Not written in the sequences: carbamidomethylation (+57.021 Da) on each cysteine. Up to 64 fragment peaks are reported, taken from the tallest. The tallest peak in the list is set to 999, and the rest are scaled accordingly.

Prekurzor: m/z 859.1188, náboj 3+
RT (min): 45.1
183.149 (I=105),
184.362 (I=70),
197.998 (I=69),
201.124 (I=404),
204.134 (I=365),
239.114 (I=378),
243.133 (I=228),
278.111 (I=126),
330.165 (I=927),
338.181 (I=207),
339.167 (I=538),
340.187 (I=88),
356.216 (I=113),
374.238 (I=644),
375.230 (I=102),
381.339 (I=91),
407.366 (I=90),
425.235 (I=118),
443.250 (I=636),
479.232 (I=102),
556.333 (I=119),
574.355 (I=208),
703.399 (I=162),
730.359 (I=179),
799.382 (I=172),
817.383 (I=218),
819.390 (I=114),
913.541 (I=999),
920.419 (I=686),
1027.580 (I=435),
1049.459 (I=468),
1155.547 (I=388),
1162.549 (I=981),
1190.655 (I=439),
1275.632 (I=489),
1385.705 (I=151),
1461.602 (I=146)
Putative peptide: no confident match
Measured neutral mass: 2574.335 Da

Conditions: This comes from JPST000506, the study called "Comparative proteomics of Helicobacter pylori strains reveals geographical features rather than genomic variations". The sample: organism: Helicobacter pylori. For digestion, trypsin was used.